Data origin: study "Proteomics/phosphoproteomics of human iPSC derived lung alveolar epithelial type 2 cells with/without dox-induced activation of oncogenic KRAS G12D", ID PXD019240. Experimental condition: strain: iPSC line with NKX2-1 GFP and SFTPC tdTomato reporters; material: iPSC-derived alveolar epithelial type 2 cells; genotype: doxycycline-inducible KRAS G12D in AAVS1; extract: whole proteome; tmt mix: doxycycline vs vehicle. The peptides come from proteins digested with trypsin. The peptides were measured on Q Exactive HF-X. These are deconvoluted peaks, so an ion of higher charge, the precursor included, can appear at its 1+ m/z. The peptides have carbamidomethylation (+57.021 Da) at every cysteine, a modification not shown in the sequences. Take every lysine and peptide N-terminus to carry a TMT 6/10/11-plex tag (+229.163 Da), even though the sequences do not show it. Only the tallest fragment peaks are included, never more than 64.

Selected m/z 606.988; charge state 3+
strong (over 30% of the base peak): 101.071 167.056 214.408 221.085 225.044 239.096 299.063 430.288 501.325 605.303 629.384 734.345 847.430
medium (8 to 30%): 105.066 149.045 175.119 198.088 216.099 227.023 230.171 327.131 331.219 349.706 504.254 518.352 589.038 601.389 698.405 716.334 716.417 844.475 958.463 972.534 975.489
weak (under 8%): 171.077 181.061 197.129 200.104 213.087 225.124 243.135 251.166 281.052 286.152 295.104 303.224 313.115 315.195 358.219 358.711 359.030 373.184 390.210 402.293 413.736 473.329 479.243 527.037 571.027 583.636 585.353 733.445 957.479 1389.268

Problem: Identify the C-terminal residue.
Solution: R, arginine.

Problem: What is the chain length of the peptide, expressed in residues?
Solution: 14 residues in total.

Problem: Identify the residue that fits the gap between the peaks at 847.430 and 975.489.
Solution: Delta = 128.059; match: glutamine (Q) (residue mass 128.059).

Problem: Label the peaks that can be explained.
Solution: [(175.119, "y1 +R"), (390.210, "y3 +SQ"), (504.254, "y4 +N"), (605.303, "y5 +T"), (734.345, "y6 +E"), (847.430, "y7 +L"), (975.489, "y8 +Q"), (331.219, "b1 +T"), (430.288, "b2 +V"), (501.325, "b3 +A"), (629.384, "b4 +Q"), (716.417, "b5 +S"), (844.475, "b6 +Q"), (972.534, "b7 +Q"), (286.152, "y2-17"), (373.184, "y3-17"), (716.334, "y6-18"), (957.479, "y8-18"), (958.463, "y8-17"), (479.243, "y8-18(2+)"), (698.405, "b5-18"), (303.224, "a1"), (402.293, "a2"), (473.329, "a3"), (601.389, "a4"), (198.088, "int QS-18"), (200.104, "int AQ"), (216.099, "int QS"), (225.124, "int LE-18"), (243.135, "int LE"), (101.071, "imm(Q)"), (230.171, "tag ion")]

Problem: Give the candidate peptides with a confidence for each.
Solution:
1) TVAQSQQLETNSQR, 0.99

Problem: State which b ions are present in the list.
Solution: b1, b2, b3, b4, b5, b6 and b7.